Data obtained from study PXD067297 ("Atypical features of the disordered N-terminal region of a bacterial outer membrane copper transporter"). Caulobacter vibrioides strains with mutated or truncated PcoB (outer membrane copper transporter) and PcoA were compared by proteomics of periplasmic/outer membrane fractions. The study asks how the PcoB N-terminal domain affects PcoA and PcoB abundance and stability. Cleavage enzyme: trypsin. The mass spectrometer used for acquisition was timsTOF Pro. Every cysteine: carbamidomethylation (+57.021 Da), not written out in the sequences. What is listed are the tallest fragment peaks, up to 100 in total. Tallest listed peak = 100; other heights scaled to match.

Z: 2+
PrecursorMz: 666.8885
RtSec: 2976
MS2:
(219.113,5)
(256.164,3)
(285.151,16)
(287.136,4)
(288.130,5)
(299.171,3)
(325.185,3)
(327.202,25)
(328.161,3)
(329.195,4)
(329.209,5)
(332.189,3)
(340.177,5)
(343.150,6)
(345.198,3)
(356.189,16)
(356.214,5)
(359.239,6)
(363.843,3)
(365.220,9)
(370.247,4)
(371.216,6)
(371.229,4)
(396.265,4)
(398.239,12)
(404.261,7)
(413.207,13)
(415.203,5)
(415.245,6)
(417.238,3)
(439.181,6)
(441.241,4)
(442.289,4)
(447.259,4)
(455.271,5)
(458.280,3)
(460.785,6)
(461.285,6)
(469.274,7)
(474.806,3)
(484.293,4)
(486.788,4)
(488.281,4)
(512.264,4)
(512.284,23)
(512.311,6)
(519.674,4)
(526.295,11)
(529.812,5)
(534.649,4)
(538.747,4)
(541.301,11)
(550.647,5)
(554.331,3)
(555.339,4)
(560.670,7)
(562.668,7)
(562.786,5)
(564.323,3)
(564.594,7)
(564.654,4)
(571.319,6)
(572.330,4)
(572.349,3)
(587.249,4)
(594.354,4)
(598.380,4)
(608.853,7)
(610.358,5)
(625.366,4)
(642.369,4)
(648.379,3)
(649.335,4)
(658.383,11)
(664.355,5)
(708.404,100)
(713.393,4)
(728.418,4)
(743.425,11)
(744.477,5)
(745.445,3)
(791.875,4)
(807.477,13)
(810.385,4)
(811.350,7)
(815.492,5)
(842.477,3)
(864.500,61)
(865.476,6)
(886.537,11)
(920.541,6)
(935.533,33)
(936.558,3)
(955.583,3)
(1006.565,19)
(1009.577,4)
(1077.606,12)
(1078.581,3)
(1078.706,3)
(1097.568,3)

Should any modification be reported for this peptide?
Nope.

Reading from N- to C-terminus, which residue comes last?
Lysine, written K.

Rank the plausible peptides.
AAIAAAGVPVFAFK (firm, 99%)

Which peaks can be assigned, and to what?
219.11 (int. FA); 256.16 (b3); 299.17 (int. AAGV); 325.19 (int. AGVP); 327.20 (b4); 365.22 (y3); 370.25 (a5); 398.24 (b5); 469.27 (b6); 512.28 (y4); 526.30 (b7); 625.37 (b8); 658.38 (prec-NH3++); 708.40 (y6); 807.48 (y7); 864.50 (y8); 935.53 (y9); 1006.57 (y10); 1077.61 (y11)

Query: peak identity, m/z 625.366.
What appears at m/z 625.366 is b8, namely the first 8 residues (AAIAAAGV), charge 1+.

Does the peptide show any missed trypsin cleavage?
No site was missed.

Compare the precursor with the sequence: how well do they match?
Taking 666.8874 as the calculated m/z, the error equals +1.7 ppm.

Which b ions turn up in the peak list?
b3, b4, b5, b6, b7 and b8.